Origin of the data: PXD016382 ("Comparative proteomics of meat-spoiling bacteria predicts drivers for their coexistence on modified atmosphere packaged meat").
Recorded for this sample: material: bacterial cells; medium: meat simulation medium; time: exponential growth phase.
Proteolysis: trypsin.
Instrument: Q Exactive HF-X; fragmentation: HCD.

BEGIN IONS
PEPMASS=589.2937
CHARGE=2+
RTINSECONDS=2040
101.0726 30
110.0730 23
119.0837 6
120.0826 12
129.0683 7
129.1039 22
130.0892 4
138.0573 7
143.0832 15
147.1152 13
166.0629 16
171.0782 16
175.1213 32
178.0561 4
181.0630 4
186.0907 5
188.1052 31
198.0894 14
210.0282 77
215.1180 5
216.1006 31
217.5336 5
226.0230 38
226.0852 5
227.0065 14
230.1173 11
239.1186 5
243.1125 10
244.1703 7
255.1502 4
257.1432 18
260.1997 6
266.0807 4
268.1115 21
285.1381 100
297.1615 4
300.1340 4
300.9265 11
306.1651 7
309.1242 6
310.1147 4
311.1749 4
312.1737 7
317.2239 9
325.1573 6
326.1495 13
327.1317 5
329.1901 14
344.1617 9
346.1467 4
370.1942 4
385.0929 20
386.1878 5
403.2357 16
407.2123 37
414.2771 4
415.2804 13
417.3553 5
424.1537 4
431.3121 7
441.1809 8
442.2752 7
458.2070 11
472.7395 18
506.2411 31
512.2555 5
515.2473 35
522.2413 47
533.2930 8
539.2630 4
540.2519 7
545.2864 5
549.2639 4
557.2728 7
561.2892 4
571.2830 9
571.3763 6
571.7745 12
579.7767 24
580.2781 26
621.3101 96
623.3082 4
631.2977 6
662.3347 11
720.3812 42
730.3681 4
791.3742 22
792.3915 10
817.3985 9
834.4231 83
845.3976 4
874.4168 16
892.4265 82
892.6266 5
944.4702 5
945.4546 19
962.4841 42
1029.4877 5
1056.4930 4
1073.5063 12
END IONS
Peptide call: NTQNVVDTMR
Confidence in the match: 99%
Modified residues: none
Calculated mass: 1176.5557 Da
Share of listed intensity explained: 38%
Cleavages seen: 8 of 9
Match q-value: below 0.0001
Matched peaks: 101.0726 Imm-Q, 175.1213 y1+, 188.1052 a2+, 198.0894 b2-H2O+, 216.1006 b2+, 306.1651 y2+, 326.1495 b3-H2O+, 327.1317 b3-NH3+, 344.1617 b3+, 407.2123 y3+, 441.1809 b4-NH3+, 458.2070 b4+, 472.7395 y8-H2O++, 522.2413 y4+, 539.2630 b5-H2O+, 540.2519 b5-NH3+, 557.2728 b5+, 621.3101 y5+, 720.3812 y6+, 817.3985 y7-NH3+, 834.4231 y7+, 944.4702 y8-H2O+, 945.4546 y8-NH3+, 962.4841 y8+
Another precursor seems to contribute: FHTEEGFGPR, 2+, precursor 588.78. Ions: 285.1381 b2+, 386.1878 b3+, 533.2930 y5+, 662.3347 y6+, 791.3742 y7+, 892.4265 y8+, 1029.4877 y9+